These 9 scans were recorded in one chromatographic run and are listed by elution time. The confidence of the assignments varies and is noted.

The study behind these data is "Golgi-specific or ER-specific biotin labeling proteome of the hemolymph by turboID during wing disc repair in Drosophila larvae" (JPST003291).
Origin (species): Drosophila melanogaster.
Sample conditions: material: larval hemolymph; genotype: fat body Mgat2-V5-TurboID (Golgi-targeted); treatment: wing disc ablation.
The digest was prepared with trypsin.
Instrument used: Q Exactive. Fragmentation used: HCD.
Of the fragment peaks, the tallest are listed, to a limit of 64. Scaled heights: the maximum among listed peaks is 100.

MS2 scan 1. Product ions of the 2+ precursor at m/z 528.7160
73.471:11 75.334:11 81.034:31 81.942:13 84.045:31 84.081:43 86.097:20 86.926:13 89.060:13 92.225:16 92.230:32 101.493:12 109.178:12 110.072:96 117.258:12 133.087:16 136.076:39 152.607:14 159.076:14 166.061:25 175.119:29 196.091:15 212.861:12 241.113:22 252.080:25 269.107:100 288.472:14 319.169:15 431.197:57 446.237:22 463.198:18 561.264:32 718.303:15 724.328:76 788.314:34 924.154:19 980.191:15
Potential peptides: {"MHYDTSM(ox)R": "uncertain, 50%", "another sequence or form": "uncertain, 50%"}
What each peak is:
b2	269.107
Imm-H	110.072
y6-CH4SO	724.328
y7-CH4SO++	431.197
Imm-Y	136.076
y6	788.314
y5-CH4SO	561.264
y1	175.119
y4-CH4SO	446.237
a2	241.113
y7++	463.198

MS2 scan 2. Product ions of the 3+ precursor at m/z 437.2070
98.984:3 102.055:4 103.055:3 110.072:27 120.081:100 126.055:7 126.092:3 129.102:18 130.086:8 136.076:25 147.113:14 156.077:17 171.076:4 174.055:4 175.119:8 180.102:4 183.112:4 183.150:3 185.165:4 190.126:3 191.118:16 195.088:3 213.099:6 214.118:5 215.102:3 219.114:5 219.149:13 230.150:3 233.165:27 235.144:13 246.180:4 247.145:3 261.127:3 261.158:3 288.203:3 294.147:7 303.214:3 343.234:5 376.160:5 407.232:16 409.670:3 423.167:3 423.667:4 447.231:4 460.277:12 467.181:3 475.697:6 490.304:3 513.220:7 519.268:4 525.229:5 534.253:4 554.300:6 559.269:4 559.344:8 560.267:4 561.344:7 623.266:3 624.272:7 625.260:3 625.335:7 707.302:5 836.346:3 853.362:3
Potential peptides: {"FIVNEGHHYGH": "secure, 98%"}
From protein: Larval serum protein 2 (Lsp2, Q24388)
Location: 378-388
Specificity: one end was not made by the enzyme
What each peak is:
Imm-F	120.081
a2	233.165
Imm-H	110.072
Imm-Y	136.076
y1	156.077
y4	513.220
y2	213.099
y8++	475.697
y6	707.302
y3	376.160
y9++	525.229
internal VN	214.118
Imm-E	102.055
b2	261.158
y8-NH3++	467.181
y7	836.346
y7-H2O++	409.670
y2-H2O	195.088

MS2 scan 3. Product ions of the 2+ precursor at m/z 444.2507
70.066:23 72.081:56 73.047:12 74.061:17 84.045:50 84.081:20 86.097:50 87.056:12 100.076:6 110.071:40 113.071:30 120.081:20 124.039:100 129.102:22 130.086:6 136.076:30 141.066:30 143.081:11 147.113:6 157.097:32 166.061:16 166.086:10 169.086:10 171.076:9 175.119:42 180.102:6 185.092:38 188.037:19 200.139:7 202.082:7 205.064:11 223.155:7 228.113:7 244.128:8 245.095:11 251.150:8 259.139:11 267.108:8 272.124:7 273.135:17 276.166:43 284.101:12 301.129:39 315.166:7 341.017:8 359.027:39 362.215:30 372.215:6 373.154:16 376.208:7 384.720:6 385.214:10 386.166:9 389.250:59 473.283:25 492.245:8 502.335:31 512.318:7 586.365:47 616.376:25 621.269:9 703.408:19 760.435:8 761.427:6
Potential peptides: {"(+26)-TGSNLITR": "probable, 85%", "another sequence or form": "outside chance, 15%"}
From protein: Larval serum protein 1 alpha chain (Lsp1alpha, P11995)
Location: 649-656
What each peak is:
y3	389.250
Imm-L/I	86.097
y2	276.166
y1	175.119
b2	185.092
a2	157.097
y4	502.335
y5	616.376
y6	703.408
Imm-T	74.061
Imm-N	87.056
y2-NH3	259.139
b4	386.166
a3	244.128
y7	760.435
b3	272.124
internal SNL	315.166
a1	100.076

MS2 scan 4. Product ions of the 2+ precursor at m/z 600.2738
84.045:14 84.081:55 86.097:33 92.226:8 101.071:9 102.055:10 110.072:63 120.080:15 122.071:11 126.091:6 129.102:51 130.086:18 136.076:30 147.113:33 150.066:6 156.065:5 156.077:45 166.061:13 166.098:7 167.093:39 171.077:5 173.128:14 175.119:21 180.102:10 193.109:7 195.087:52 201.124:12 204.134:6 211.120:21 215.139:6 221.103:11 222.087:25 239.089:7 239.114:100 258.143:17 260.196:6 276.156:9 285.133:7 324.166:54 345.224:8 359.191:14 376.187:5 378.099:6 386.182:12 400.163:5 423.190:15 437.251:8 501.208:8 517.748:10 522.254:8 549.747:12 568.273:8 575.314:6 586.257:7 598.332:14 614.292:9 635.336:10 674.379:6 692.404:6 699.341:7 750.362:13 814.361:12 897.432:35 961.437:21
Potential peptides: {"THFDLYM(ox)EK": "secure, 99%"}
From protein: Larval serum protein 1 alpha chain (Lsp1alpha, P11995)
Location: 70-78
Specificity: one end was not made by the enzyme
What each peak is:
b2	239.114
Imm-H	110.072
Imm-K-NH3	84.081
y1-H2O	129.102
y7-CH4SO	897.432
y1	147.113
Imm-L/I	86.097
Imm-Y	136.076
y7	961.437
a2	211.120
y1-NH3	130.086
y2-H2O	258.143
y3	423.190
Imm-F	120.080
Imm-E-H2O	84.045
y3-CH4SO	359.191
y6-CH4SO	750.362
y6	814.361
y8++	549.747
b3	386.182
b2-H2O	221.103
y8-CH4SO++	517.748
Imm-E	102.055
y5-CH4SO	635.336
b5	614.292
y2	276.156
b4	501.208
y4-CH4SO	522.254
parent-CH4SO++	568.273
internal HF	285.133
y4	586.257
y5	699.341
internal FDL	376.187
internal HFD	400.163

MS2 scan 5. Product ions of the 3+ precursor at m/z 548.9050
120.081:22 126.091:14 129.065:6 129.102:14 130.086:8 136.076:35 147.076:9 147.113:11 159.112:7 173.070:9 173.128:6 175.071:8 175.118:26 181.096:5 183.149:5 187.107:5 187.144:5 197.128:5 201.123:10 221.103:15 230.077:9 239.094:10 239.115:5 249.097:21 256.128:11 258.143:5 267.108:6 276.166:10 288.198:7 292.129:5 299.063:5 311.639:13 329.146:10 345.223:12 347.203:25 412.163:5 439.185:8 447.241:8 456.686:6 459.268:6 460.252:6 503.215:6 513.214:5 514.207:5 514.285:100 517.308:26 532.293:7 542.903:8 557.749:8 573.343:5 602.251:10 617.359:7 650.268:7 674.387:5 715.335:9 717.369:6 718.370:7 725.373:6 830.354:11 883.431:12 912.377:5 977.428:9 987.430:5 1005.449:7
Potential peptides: {"EHYTHFDLYM(diox)EK": "probable, 90%"}
From protein: Larval serum protein 1 alpha chain (Lsp1alpha, P11995)
Location: 67-78
What each peak is:
Imm-Y	136.076
Imm-F	120.081
b2-H2O	249.097
y1-H2O	129.102
y1	147.113
y6	830.354
y4	602.251
y5	715.335
y7	977.428
y3	439.185
y1-NH3	130.086
parent-H2O+++	542.903
y8++	557.749
b5-H2O	650.268
b2	267.108
b7-H2O++	456.686
y2-H2O	258.143
b4-H2O	513.214
a2	239.115
b3-H2O	412.163

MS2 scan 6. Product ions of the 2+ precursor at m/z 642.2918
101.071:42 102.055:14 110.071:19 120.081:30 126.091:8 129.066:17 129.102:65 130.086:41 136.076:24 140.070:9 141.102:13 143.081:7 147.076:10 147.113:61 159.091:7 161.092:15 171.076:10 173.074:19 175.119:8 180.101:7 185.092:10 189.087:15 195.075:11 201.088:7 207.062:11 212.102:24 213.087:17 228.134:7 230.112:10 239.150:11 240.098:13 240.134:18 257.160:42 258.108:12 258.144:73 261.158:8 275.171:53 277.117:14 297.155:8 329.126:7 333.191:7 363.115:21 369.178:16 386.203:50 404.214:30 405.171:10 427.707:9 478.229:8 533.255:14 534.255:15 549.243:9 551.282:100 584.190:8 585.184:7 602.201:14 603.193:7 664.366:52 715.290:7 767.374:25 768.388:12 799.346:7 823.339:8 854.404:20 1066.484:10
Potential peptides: unknown

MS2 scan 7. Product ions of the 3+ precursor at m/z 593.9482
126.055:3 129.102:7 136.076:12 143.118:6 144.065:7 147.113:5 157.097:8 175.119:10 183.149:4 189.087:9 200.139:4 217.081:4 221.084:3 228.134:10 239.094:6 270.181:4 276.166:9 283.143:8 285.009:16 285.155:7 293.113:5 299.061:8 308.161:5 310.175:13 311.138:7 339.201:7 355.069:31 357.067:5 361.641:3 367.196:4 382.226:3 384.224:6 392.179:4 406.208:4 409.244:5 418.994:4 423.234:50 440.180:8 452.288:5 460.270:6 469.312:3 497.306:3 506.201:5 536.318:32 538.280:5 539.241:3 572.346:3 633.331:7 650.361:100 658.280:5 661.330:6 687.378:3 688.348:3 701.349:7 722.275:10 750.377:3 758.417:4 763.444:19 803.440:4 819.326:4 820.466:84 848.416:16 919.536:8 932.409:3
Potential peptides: {"DTSM(ox)RDPIFYEVYK": "probable, 90%"}
From protein: Larval serum protein 2 (Lsp2, Q24388)
Location: 401-414
Specificity: one end was not made by the enzyme
What each peak is:
y6	848.416
y2	310.175
Imm-Y	136.076
b6	722.275
a2	189.087
y5	701.349
y1-H2O	129.102
y4	538.280
y3	409.244
y1	147.113
b6-CH4SO	658.280
b7	819.326
b2	217.081
b6++	361.641
b8	932.409

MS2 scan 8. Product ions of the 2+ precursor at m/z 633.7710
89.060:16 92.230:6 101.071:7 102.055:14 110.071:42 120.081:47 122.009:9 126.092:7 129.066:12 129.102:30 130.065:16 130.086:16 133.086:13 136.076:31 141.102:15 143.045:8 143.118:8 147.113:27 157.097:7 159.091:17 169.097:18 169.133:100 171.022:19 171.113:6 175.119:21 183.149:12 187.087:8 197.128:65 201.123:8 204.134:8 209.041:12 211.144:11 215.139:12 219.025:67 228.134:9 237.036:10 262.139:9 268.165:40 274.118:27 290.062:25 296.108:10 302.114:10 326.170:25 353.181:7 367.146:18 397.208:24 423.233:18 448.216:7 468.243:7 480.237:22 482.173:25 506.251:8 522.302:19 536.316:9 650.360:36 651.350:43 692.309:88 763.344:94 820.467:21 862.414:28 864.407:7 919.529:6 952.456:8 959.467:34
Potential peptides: {"C[+45.9877]SAPVAPIDAC[+45.9877]K": "probable, 90%"}
From protein: Hemolectin (Hml, Q9U5D0)
Location: 1518-1529
What each peak is:
y7	763.344
y6	692.309
b2-H2O	219.025
internal APV	268.165
y9	959.467
y1-H2O	129.102
y8	862.414
y1	147.113
internal PID	326.170
y4	482.173
b3-H2O	290.062
internal APID	397.208
y9++	480.237
y3	367.146
y1-NH3	130.086
a2	209.041
y2	296.108
b2	237.036
a1	122.009

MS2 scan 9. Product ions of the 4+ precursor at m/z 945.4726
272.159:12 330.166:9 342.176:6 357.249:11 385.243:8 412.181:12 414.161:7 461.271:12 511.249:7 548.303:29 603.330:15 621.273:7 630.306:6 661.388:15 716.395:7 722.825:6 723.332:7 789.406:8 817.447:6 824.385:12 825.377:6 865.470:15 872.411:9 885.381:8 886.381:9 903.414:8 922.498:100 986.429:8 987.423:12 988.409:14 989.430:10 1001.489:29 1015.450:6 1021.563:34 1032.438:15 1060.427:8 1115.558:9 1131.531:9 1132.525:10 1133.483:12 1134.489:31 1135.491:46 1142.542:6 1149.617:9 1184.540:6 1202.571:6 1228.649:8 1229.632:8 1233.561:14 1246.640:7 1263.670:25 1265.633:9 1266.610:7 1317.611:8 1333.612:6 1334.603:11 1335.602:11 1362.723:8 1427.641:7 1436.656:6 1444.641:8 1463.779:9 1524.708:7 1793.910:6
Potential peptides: {"LSAISC[+45.9877]PNAEVANQISEIVNSETVNQVGGFISSNLK": "probable, 90%"}
What each peak is:
y9	922.498
y10	1021.563
y5	548.303
y12	1263.670
b10	1032.438
y6	661.388
y8	865.470
y4	461.271
b3	272.159
internal PNAE	412.181
a4	357.249
b11 M+1	1132.525
b11	1131.531
internal ISE	330.166
y11	1149.617
b9-NH3	886.381
y14	1463.779
y13	1362.723
b14	1444.641
b4	385.243
b9	903.414
b9-H2O	885.381
b6	621.273
y12-NH3	1246.640
b14-NH3	1427.641
internal PNAEV	511.249
internal VNQ	342.176
b12	1202.571
y17	1793.910
b12-H2O	1184.540